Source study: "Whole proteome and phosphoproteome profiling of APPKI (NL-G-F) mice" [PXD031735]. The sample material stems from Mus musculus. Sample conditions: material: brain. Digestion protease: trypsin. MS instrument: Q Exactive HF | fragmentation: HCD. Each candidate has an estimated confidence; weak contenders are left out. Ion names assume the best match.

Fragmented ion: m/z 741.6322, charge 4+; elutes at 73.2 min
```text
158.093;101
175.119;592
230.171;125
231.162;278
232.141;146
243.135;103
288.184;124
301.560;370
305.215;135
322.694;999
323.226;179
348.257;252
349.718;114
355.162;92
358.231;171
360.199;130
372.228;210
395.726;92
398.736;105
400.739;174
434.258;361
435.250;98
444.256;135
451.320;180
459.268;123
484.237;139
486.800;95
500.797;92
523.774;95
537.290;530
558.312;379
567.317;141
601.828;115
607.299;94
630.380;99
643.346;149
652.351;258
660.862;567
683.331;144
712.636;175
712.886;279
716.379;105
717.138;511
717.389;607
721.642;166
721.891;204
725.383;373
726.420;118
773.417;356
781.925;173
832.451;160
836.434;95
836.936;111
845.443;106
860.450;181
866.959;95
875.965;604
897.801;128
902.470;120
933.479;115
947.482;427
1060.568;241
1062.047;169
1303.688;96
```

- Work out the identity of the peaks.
  m/z 175.119: y1+ +R
m/z 537.290: y4+ +PHQ
m/z 395.726: y6++ +PR
m/z 660.862: y12++
m/z 725.383: y13++ +E
m/z 781.925: y14++ +I
m/z 832.451: y15++ +T
m/z 875.965: y16++ +S
m/z 933.479: y17++ +D
m/z 1062.047: y20++ +GSL
m/z 231.162: b1++ +[+304.2071]-R
m/z 288.184: b2++ +N
m/z 607.299: b8++
m/z 158.093: y1-NH3+
m/z 773.417: y6-NH3+
m/z 860.450: y7-NH3+
m/z 947.482: y8-NH3+
m/z 1060.568: y9-NH3+
m/z 716.379: y13-H2O++
m/z 866.959: y16-H2O++
m/z 322.694: b3-H3PO4++
m/z 372.228: b4-H3PO4++
m/z 400.739: b5-H3PO4++
m/z 444.256: b6-H3PO4++
m/z 484.237: b6-H2O++
m/z 500.797: b7-H3PO4++
m/z 558.312: b8-H3PO4++
m/z 601.828: b9-H3PO4++
m/z 1303.688: b10-H3PO4+
m/z 652.351: b10-H3PO4++
m/z 845.443: b14-H3PO4++
m/z 717.138: precursor-H3PO4++++
m/z 243.135: internal IE
m/z 305.215: intact tag
m/z 717.389: precursor-H3PO4++++ isotope

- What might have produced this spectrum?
  #1 [+304.2071]-RNS[+79.9663]VGSLDSTIEGSVISSPRPHQR - 99%

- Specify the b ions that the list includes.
  b1, b2 and b8.

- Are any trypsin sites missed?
  n = 1; after R1.

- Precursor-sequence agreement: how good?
  Error +1.7 ppm vs. calculated m/z 741.6309.

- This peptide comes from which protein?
  IQ motif and SEC7 domain-containing protein 2 (Iqsec2, Q5DU25), residues 1146 to 1169.